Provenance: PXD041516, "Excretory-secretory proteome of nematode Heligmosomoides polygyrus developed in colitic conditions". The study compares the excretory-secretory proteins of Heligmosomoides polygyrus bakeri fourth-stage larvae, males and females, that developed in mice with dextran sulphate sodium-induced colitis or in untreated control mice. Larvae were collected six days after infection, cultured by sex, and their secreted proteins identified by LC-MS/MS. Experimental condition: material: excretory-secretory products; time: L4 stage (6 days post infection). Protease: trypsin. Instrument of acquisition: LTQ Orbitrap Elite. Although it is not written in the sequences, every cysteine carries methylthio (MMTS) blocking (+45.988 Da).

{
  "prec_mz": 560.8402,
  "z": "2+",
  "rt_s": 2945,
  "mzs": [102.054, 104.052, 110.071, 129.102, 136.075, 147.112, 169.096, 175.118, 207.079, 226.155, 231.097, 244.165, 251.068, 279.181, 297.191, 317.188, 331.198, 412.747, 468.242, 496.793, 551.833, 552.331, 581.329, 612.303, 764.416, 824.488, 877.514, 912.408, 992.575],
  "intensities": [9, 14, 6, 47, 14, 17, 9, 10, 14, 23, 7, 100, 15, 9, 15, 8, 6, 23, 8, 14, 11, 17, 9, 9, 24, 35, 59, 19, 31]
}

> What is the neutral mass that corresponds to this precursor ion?
(m/z − 1.00728) × 2 = 1119.666 Da.

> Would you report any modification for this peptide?
No modifications to list.

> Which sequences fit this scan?
KPAPAEAVLPK
P(correct): 0.99

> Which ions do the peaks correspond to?
244.165	y(2)
877.514	b(9)
129.102	y(1)-H2O
824.488	y(8)
992.575	y(10)
226.155	b(2)
412.747	y(8) 2+
147.112	y(1)
552.331	precursor-NH3 2+
297.191	b(3)
496.793	y(10) 2+
551.833	precursor-H2O 2+
279.181	b(3)-H2O
581.329	internal PAEAVL
169.096	internal PA
102.054	Imm-E
468.242	internal PAEAV